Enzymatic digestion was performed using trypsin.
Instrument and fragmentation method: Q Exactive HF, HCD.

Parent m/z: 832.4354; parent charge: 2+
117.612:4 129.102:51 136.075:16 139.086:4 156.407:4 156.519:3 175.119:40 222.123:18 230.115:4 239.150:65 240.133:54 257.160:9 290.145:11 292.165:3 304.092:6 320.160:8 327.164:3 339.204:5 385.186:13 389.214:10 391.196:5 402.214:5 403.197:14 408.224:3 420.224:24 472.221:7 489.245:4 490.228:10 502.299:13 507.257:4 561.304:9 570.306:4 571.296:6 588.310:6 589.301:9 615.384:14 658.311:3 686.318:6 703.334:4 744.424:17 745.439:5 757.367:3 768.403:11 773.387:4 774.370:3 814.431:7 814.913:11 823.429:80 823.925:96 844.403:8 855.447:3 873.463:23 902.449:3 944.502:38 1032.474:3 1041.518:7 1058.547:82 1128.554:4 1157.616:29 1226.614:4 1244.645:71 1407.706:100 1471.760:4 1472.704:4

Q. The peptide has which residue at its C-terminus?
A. Residue: arginine (R).

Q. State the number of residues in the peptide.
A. Peptide length = 14 residues.

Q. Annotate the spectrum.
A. [(175.119, "y1"), (290.145, "y2"), (389.214, "y3"), (502.299, "y4"), (615.384, "y5"), (744.424, "y6"), (873.463, "y7"), (944.502, "y8"), (1058.547, "y9"), (1157.616, "y10"), (1244.645, "y11"), (1407.706, "y12"), (768.403, "y13++"), (257.160, "b2"), (420.224, "b3"), (507.257, "b4"), (1041.518, "y9-NH3"), (570.306, "y10-H2O++"), (239.150, "b2-H2O"), (240.133, "b2-NH3"), (402.214, "b3-H2O"), (403.197, "b3-NH3"), (489.245, "b4-H2O"), (490.228, "b4-NH3"), (588.310, "b5-H2O"), (589.301, "b5-NH3"), (703.334, "b6-NH3"), (773.387, "b7-H2O"), (774.370, "b7-NH3"), (823.429, "prec-H2O++"), (823.925, "prec-NH3++"), (292.165, "int. KY"), (136.075, "imm(Y)")]

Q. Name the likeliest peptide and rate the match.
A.
1. QKYSVNAEELLVDR | 99%